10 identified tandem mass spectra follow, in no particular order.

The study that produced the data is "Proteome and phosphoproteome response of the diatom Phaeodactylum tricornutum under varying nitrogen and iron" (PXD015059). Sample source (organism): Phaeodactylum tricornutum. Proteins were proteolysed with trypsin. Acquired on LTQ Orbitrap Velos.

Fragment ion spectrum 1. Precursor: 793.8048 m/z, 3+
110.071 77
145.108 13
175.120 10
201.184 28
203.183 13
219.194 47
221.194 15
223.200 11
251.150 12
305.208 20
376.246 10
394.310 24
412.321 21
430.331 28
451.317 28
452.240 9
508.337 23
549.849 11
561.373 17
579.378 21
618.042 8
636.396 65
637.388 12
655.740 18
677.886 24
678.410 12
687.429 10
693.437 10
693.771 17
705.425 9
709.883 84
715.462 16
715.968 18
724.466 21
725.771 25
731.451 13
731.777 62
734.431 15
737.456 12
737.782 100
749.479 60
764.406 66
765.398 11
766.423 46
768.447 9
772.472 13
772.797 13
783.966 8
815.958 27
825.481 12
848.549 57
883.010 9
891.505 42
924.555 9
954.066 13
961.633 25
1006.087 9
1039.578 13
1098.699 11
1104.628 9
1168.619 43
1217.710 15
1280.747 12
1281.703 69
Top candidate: [iTRAQ8plex]-M[Oxidation]LLFVDEIHLVLGAGK[iTRAQ8plex]
Est. probability: 99%
Close rivals: none
Peak labels: y_1 at 451.32, y_2 at 508.34, y_3 at 579.38, y_4 at 636.40, y_5 at 749.48, y_6 at 848.55, y_7 at 961.63, y_8 at 1098.70, y_8++ at 549.85, b_3 at 678.41, b_4 at 825.48, b_5 at 924.56, b_6 at 1039.58, b_7 at 1168.62, b_8 at 1281.70, b_9++ at 709.88, b_10++ at 766.42, b_11++ at 815.96, b_7-CH4SO at 1104.63, b_8-CH4SO at 1217.71, precursor-CH4SO+++ at 772.47, internal-IH at 251.15, immonium H at 110.07

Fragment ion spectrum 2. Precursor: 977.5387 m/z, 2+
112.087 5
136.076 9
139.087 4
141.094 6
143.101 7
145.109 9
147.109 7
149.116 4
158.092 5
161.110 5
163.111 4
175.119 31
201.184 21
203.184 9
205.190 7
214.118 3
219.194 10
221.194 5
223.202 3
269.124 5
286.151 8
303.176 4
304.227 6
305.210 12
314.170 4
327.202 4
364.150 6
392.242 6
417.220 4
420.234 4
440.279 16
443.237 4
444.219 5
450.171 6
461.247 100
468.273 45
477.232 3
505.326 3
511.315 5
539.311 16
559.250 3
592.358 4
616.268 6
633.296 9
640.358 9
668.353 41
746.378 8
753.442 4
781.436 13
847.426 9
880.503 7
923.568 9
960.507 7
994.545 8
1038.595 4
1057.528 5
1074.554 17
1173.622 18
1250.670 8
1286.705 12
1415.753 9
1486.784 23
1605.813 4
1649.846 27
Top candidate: [iTRAQ8plex]-YAEIVNLTLGDGTQR
Est. probability: 90%
Close rivals: none
Peak labels: y_1 at 175.12, y_2 at 303.18, y_4 at 461.25, y_6 at 633.30, y_7 at 746.38, y_8 at 847.43, y_9 at 960.51, y_10 at 1074.55, y_11 at 1173.62, y_12 at 1286.71, y_13 at 1415.75, y_14 at 1486.78, b_1 at 468.27, b_2 at 539.31, b_3 at 668.35, b_4 at 781.44, b_5 at 880.50, b_6 at 994.55, y_1-NH3 at 158.09, y_2-NH3 at 286.15, y_4-H2O at 443.24, y_4-NH3 at 444.22, y_5-NH3 at 559.25, y_6-NH3 at 616.27, y_10-NH3 at 1057.53, a_1 at 440.28, a_2 at 511.32, a_3 at 640.36, a_4 at 753.44, internal-VN at 214.12, internal-AEI at 314.17, internal-IVN at 327.20, immonium R-NH3 at 112.09, immonium Y at 136.08, whole tag at 305.21

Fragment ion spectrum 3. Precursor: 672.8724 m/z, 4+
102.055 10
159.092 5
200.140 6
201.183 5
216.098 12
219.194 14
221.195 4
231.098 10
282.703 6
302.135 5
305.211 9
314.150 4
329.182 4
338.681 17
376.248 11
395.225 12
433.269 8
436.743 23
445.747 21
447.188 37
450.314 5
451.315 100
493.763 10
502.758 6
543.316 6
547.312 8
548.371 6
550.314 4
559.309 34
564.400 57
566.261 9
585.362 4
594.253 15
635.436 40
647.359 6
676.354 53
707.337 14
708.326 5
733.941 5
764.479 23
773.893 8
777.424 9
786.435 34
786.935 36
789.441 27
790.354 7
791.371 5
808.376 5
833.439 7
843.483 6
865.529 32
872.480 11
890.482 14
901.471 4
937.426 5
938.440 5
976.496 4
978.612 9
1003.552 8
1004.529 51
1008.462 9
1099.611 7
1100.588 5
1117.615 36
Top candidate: [iTRAQ8plex]-AGNELTNLPSFDFLTEAIK[iTRAQ8plex]
Est. probability: 99%
Close rivals: none
Peak labels: y_1 at 451.32, y_2 at 564.40, y_2++ at 282.70, y_3 at 635.44, y_4 at 764.48, y_5 at 865.53, y_6 at 978.61, y_11++ at 786.44, b_1 at 376.25, b_2 at 433.27, b_3 at 547.31, b_4 at 676.35, b_5 at 789.44, b_6 at 890.48, b_7 at 1004.53, b_8 at 1117.62, y_11-H2O++ at 777.42, b_6-H2O at 872.48, b_8-H2O at 1099.61, b_8-NH3 at 1100.59, internal-TN at 216.10, internal-TE at 231.10, internal-TEA at 302.14, internal-LTN at 329.18, internal-PSFD at 447.19, internal-PSFDF at 594.25, internal-PSFDFL at 707.34, immonium E at 102.06, whole tag at 305.21, y_11++ iso1 at 786.94

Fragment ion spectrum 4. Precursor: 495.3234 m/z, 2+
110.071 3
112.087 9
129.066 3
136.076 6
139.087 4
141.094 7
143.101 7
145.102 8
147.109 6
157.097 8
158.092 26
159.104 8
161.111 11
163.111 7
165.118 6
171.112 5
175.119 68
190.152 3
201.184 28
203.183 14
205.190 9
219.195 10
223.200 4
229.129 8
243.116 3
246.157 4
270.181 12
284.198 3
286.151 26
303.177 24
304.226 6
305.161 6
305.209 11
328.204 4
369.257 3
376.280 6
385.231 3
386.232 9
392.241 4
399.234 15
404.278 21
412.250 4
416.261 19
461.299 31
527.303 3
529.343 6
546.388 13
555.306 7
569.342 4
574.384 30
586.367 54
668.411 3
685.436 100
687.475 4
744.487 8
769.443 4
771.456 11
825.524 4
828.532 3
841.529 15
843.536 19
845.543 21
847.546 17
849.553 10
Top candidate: [iTRAQ8plex]-VGLIGAR
Est. probability: 99%
Close rivals: none
Peak labels: y_1 at 175.12, y_2 at 246.16, y_3 at 303.18, y_4 at 416.26, y_5 at 529.34, y_6 at 586.37, b_1 at 404.28, b_2 at 461.30, b_3 at 574.38, b_4 at 687.48, b_5 at 744.49, y_1-NH3 at 158.09, y_2-NH3 at 229.13, y_3-NH3 at 286.15, y_4-NH3 at 399.23, y_6-NH3 at 569.34, a_1 at 376.28, a_3 at 546.39, internal-GA at 129.07, internal-GL at 171.11, internal-GLI at 284.20, immonium R-NH3 at 112.09

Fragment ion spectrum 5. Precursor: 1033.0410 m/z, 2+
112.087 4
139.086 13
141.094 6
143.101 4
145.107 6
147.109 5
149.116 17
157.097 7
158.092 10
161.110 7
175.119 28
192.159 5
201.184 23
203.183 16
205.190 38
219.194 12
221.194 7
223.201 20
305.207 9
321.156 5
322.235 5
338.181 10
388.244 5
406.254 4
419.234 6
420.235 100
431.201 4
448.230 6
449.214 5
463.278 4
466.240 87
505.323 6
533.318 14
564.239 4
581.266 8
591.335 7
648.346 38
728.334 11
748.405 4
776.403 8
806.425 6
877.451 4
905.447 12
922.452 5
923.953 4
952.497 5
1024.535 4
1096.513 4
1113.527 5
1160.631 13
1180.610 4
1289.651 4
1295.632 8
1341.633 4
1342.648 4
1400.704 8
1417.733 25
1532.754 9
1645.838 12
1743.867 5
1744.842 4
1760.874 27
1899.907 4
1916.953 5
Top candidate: [iTRAQ8plex]-DIDQEK[iTRAQ8plex]FDQYR
Est. probability: 99%
Close rivals: none
Peak labels: y_1 at 175.12, y_2 at 338.18, y_3 at 466.24, y_4 at 581.27, y_5 at 728.33, y_6 at 1160.63, y_8 at 1417.73, y_9 at 1532.75, y_10 at 1645.84, b_1 at 420.24, b_2 at 533.32, b_3 at 648.35, b_4 at 776.40, b_5 at 905.45, y_1-NH3 at 158.09, y_2-NH3 at 321.16, y_3-H2O at 448.23, y_3-NH3 at 449.21, y_4-NH3 at 564.24, y_8-NH3 at 1400.70, a_2 at 505.32, a_4 at 748.41, a_5 at 877.45, precursor-NH3++ at 1024.54, immonium R-NH3 at 112.09

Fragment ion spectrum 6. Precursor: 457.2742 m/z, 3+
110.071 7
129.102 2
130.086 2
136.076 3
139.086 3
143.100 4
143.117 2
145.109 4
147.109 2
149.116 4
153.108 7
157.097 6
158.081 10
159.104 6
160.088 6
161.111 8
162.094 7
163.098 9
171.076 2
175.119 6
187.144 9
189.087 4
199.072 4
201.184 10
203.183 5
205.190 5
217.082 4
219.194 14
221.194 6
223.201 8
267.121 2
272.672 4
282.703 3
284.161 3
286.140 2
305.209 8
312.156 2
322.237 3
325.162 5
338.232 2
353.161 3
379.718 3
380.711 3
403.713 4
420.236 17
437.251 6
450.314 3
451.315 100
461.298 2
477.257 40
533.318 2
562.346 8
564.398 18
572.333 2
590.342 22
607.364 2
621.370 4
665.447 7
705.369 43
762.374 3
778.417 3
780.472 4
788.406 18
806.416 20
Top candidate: [iTRAQ8plex]-DGLDTIK[iTRAQ8plex]
Est. probability: 99%
Close rivals: none
Peak labels: y_1 at 451.32, y_2 at 564.40, y_2++ at 282.70, y_3 at 665.45, y_4 at 780.47, b_1 at 420.24, b_2 at 477.26, b_3 at 590.34, b_4 at 705.37, b_5 at 806.42, b_3-H2O at 572.33, b_5-H2O at 788.41, a_3 at 562.35, a_5 at 778.42, internal-DT-CO at 189.09, internal-DT-H2O at 199.07, internal-DT at 217.08, internal-GLD at 286.14, whole tag at 305.21

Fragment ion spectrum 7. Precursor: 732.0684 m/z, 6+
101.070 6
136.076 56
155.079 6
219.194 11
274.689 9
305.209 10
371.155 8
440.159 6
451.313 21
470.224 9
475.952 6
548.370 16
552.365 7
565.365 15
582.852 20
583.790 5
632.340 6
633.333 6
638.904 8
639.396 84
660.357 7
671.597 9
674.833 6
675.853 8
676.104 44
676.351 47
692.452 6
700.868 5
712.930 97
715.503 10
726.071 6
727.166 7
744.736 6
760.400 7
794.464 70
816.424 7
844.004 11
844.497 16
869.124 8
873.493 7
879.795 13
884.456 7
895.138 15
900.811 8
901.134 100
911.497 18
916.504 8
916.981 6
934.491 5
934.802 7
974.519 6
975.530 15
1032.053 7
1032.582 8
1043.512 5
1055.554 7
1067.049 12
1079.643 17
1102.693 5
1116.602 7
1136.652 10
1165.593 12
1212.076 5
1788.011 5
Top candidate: [iTRAQ8plex]-EGPRPLPLLFYVPGTDVVTAEGEHM[Oxidation]VK[iTRAQ8plex]YDTK[iTRAQ8plex]
Est. probability: 90%
Close rivals: none
Peak labels: y_1 at 451.31, y_2 at 552.37, y_10++ at 916.50, y_13++ at 1067.05, y_14++ at 1116.60, y_14+++ at 744.74, y_19+++ at 901.13, b_8++ at 582.85, b_9++ at 639.40, b_10++ at 712.93, b_11++ at 794.46, b_12++ at 844.00, internal-PGTD at 371.16, internal-PGTDV at 470.22, immonium Y at 136.08

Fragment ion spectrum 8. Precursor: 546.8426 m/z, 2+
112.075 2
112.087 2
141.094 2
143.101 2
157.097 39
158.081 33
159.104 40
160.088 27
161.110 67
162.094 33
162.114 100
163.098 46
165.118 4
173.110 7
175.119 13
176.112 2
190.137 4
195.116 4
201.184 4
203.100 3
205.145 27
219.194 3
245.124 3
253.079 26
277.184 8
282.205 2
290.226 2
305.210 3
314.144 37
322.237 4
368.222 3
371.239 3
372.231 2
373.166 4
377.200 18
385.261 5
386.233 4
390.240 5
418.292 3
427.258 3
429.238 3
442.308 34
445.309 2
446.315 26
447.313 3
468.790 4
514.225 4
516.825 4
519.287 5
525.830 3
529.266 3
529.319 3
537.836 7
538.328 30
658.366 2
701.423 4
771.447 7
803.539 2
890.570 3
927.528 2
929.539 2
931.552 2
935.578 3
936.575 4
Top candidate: [iTRAQ8plex]-LRGSISR
Est. probability: 85%
Close rivals: none
Peak labels: y_1 at 175.12, y_5 at 519.29, b_1 at 418.29, y_2-NH3 at 245.12, y_6-NH3 at 658.37, b_4-NH3 at 701.42, precursor-H2O++ at 537.84, precursor-NH3++ at 538.33, immonium R-NH3 at 112.09, whole tag at 305.21

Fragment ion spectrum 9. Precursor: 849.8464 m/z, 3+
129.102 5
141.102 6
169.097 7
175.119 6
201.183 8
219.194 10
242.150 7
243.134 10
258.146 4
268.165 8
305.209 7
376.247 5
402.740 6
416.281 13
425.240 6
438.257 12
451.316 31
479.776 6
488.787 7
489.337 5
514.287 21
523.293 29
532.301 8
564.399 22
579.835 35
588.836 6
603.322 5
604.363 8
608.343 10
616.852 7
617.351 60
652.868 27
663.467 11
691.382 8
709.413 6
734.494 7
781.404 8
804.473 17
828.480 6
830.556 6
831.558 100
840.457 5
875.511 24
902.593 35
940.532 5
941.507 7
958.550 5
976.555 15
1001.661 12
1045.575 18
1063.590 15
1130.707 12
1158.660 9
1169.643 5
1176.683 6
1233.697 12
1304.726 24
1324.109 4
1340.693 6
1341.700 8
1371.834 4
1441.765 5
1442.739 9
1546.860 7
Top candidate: [iTRAQ8plex]-AIDSIATSLGALEVAPAVLK[iTRAQ8plex]
Est. probability: 99%
Close rivals: none
Peak labels: y_1 at 451.32, y_2 at 564.40, y_3 at 663.47, y_4 at 734.49, y_5 at 831.56, y_5++ at 416.28, y_6 at 902.59, y_7 at 1001.66, y_8 at 1130.71, y_11 at 1371.83, b_1 at 376.25, b_2 at 489.34, b_3 at 604.36, b_4 at 691.38, b_5 at 804.47, b_6 at 875.51, b_7 at 976.56, b_8 at 1063.59, b_9 at 1176.68, b_10 at 1233.70, b_11 at 1304.73, b_13 at 1546.86, b_7-H2O at 958.55, b_8-H2O at 1045.58, b_9-H2O at 1158.66, internal-AP-CO at 141.10, internal-AP at 169.10, internal-LGA at 242.15, internal-LE at 243.13, internal-SLG at 258.15, internal-VAP at 268.17, whole tag at 305.21

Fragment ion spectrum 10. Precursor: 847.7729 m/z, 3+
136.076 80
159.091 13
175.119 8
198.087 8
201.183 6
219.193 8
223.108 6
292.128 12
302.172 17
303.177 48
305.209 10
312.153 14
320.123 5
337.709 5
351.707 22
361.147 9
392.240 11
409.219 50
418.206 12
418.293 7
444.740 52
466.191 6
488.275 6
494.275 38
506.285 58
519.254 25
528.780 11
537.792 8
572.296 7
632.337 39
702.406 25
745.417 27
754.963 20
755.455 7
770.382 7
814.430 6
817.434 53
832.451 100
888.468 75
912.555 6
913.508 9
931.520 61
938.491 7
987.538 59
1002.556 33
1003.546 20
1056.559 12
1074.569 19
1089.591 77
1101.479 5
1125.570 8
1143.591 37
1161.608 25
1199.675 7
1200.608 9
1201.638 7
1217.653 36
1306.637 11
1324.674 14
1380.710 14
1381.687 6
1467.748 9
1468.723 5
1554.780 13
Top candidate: [iTRAQ8plex]-SNPVDAVSSYQSAVSLLTDAGR
Est. probability: 99%
Close rivals: none
Peak labels: y_1 at 175.12, y_3 at 303.18, y_4 at 418.21, y_5 at 519.25, y_6 at 632.34, y_7 at 745.42, y_8 at 832.45, y_9 at 931.52, y_10 at 1002.56, y_11 at 1089.59, y_12 at 1217.65, y_13 at 1380.71, y_14 at 1467.75, y_15 at 1554.78, b_1 at 392.24, b_2 at 506.29, b_4 at 702.41, b_5 at 817.43, b_6 at 888.47, b_7 at 987.54, b_8 at 1074.57, b_9 at 1161.61, b_10 at 1324.67, y_8-H2O at 814.43, y_9-H2O at 913.51, y_12-NH3 at 1200.61, b_2-H2O at 488.28, b_8-H2O at 1056.56, b_9-H2O at 1143.59, b_10-H2O at 1306.64, internal-YQ at 292.13, internal-PVD at 312.15, internal-SSYQ at 466.19, immonium Y at 136.08